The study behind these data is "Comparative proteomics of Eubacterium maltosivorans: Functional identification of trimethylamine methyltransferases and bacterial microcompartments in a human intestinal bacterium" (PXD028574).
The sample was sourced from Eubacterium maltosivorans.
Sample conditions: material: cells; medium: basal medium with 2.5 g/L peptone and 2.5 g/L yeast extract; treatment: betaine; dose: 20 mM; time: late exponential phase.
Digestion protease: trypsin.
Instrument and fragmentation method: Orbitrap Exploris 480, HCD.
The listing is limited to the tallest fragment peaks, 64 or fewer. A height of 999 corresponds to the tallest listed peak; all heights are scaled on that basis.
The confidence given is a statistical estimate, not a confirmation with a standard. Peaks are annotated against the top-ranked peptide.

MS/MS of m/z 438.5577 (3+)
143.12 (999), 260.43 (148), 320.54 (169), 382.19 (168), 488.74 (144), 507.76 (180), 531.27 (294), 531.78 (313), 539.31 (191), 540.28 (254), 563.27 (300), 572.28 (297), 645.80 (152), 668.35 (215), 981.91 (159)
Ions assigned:
539.31  y4
668.35  y5
507.76  y8 2+
572.28  y9 2+
540.28  y9-CH4SO 2+
563.27  y9-H2O 2+
143.12  a2
Interpretation: GIEM(ox)AKEHINR - very likely, 90%
PTMs: oxidation on M4; Elemental formula: C54H92N18O18S; Mass error: -3.4 ppm; Intensity explained: 61%; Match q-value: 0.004; Organism: Eubacterium maltosivorans; Measured neutral mass: 1312.651 Da